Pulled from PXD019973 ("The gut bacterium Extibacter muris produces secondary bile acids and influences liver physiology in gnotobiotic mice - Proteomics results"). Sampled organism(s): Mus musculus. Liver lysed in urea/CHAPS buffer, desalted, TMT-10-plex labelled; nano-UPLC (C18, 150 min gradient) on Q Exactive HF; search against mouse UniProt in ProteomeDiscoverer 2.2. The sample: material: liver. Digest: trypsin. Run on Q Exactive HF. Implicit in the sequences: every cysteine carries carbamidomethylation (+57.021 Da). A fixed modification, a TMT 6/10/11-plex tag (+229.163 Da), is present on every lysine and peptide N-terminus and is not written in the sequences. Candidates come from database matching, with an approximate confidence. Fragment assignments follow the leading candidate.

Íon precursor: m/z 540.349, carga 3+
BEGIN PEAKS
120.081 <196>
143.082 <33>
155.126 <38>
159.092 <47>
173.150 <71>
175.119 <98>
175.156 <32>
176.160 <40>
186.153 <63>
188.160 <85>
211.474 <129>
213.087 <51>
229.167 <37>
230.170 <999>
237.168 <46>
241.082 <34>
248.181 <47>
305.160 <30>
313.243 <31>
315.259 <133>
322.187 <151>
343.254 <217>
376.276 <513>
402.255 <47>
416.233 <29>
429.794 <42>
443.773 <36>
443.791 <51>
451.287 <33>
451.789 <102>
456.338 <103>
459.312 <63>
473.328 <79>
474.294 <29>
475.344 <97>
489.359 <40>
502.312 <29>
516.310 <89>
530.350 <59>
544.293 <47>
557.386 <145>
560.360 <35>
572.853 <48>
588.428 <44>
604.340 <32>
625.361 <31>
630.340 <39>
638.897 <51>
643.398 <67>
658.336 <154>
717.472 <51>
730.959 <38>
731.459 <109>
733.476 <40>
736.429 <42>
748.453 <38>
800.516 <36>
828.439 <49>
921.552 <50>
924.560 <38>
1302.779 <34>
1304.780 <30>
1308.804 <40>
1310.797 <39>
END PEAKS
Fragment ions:
  230.170 tag ion
  315.259 a1
  343.254 b1
  376.276 y1
  451.789 b4++
  475.344 y2
  516.310 b5++
  572.853 b6++
  588.428 y3
  638.897 y7++
  717.472 y4
First choice: LSKDELVK (high, 99%)
Molecular formula: C65[13C]12H134N13[15N]3O20
Monoisotopic mass: 1618.0274 Da
Matched intensity: 44%
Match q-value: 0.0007
Protein: Collagen alpha-1(VI) chain (Col6a1, Q04857)
Organism: Mus musculus
Residues whose order the peaks leave open: S2-D4